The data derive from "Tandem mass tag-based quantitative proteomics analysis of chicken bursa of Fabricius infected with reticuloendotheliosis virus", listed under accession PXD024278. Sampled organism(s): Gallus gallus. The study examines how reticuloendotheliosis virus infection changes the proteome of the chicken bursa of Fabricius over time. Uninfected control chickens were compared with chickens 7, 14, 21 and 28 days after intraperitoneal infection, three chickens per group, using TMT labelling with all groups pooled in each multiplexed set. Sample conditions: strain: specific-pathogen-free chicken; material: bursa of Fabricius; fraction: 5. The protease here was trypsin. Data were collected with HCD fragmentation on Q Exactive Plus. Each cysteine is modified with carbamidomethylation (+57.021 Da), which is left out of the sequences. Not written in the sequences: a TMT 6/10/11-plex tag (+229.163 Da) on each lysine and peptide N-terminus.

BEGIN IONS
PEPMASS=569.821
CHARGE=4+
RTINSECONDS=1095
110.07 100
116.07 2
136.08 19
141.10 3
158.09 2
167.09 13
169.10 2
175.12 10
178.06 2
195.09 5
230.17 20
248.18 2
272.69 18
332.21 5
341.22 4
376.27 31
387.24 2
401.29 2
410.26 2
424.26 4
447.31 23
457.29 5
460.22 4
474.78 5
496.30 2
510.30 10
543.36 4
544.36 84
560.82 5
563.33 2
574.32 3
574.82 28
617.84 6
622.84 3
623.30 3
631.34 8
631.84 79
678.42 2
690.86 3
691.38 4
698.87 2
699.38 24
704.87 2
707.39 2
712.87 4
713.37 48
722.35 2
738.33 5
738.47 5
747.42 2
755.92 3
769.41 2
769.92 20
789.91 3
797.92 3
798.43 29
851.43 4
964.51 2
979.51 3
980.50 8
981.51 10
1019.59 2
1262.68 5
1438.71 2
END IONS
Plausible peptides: {"MKETAENYLGHPAK": "99%"}
Mods: only the fixed ones
Molecular formula: C93[13C]12H169N22[15N]3O28S
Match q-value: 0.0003
Annotation: 110.07 = Imm-H | 136.08 = Imm-Y | 141.10 = internal PA-CO | 167.09 = internal GH-CO | 169.10 = internal PA | 195.09 = internal GH | 230.17 = tag ion | 272.69 = y3 2+ | 341.22 = y4 2+ | 376.27 = y1 | 424.26 = b3 2+ | 447.31 = y2 | 474.78 = b4 2+ | 510.30 = b5 2+ | 544.36 = y3 | 574.82 = b6 2+ | 622.84 = b7-H2O 2+ | 631.84 = b7 2+ | 713.37 = b8 2+ | 769.92 = b9 2+ | 789.91 = b10-NH3 2+ | 798.43 = b10 2+ | 1019.59 = b5 | 1262.68 = b7